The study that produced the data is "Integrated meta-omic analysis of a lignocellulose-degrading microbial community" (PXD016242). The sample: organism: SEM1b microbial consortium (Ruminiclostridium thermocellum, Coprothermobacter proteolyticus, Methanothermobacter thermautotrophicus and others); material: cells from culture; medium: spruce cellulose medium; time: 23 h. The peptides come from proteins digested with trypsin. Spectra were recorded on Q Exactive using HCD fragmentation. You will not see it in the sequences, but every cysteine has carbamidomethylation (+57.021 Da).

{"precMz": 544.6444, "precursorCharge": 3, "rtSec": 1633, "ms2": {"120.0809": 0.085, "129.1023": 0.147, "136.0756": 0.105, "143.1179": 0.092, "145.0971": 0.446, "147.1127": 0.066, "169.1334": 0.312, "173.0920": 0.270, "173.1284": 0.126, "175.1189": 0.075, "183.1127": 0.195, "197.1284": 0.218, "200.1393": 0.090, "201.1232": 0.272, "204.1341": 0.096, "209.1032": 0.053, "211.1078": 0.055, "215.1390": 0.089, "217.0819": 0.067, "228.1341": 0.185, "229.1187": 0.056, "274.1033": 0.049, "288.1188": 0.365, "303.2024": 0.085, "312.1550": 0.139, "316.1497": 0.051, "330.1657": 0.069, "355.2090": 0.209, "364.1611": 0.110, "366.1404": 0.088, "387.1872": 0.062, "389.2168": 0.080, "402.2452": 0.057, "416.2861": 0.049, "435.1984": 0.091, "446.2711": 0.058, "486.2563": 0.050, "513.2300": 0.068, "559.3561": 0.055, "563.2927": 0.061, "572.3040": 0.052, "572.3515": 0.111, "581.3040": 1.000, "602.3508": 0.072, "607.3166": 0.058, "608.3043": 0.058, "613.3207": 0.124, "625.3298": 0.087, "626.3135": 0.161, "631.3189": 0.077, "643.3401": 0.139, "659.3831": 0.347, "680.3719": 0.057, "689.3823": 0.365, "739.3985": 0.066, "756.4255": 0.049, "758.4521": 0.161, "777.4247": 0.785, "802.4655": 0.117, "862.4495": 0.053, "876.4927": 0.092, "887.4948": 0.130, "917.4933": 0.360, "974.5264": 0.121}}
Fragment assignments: 581.3040 y5+, 777.4247 y7+, 659.3831 y13++, 201.1232 y2-NH3+, 355.2090 y3+, 228.1341 b2+, 626.3135 b7-NH3+, 129.1023 y1-H2O+, 643.3401 b7+, 364.1611 int PEH, 435.1984 int PEHA, 200.1393 a2+, 625.3298 b7-H2O+, 389.2168 y7++, 631.3189 int PVPEHA, 147.1127 y1+, 563.2927 y5-H2O+, 680.3719 y6+, 211.1078 b2-NH3+, 572.3040 b6+
Interpretation: LNSTGVAVIPVPEHAK (90%) or LNSTGVAIVPVPEHAK (5%)
Modified residues: none
Molecular formula: C73H122N20O22
Calculated monoisotopic mass: 1630.9043 Da
Explained intensity: 43%
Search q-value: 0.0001
Source protein: FAD-dependent pyridine nucleotide-disulfide oxidoreductase (TEPIRE1_1469, F4LUX7)
Protein positions: 218-233
Precursor neutral mass: 1630.911 Da
Order not shown by the fragments: L1-N2, T4-V6, V8-I9, P12-E13, H14-A15